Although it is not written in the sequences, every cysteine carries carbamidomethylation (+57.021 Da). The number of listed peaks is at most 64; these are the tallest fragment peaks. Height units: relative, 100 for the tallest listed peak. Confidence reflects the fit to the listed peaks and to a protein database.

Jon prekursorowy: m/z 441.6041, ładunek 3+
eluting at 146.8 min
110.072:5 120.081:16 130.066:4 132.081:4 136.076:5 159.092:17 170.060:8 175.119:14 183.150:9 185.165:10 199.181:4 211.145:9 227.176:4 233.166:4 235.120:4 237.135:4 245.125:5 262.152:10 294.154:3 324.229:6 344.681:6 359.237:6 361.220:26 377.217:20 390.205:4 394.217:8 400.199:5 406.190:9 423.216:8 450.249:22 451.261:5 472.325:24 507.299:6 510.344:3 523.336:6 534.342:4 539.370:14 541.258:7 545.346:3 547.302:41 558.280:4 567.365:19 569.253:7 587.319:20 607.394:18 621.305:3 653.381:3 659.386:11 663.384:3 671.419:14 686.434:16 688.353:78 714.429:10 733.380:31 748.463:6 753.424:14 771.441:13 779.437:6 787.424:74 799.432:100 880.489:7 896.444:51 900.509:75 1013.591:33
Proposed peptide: LVPLLVTHFQR
Conf.: almost certain
Modified residues: none
Elemental formula: C63H103N17O14
Calculated monoisotopic mass: 1321.7870 Da
Precursor error: +2.6 ppm
Matched intensity: 36%
Bond coverage: 7 of 10
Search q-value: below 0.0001
Neutral mass: 1321.790 Da
Residues whose order the peaks leave open: L1-P3, F9-Q10
Peak labels: 110.07 (H immonium); 120.08 (F immonium); 175.12 (y1); 185.17 (a2); 294.15 (y4++); 324.23 (int. PLL); 344.68 (y5++); 394.22 (y6++); 450.25 (y3); 507.30 (y8++); 688.35 (y5); 787.42 (y6); 900.51 (y7); 1013.59 (y8)
Looks chimeric with: WVHYWWVSR/3 at m/z 440.22, with 262.15 (y2); 361.22 (y3); 423.22 (b3); 547.30 (y4); 733.38 (y5); 896.44 (y6)

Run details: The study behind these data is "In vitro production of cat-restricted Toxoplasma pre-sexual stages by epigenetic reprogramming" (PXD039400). Species in the dataset: Homo sapiens and Toxoplasma gondii RH. The study tests whether the transcription factors AP2XII-1 and AP2XI-2 repress merozoite genes in Toxoplasma tachyzoites. Human fibroblasts were infected with an RH strain in which both factors carry auxin-inducible degrons. The cells were treated with indole-3-acetic acid for 24, 32 or 48 h or mock-treated, and whole-proteome changes were measured in three biological replicates per condition. Sample details: strain: RH AP2XII-1 mAID / AP2XI-2 mAID; material: infected human foreskin fibroblast cells; genotype: AP2XII-1 and AP2XI-2 conditional double knockdown (auxin-inducible degron); treatment: indole-3-acetic acid (AP2 depletion); time: 48 h; medium: DMEM with 10% fetal bovine serum. Digested with trypsin. Spectrometer: Q Exactive HF.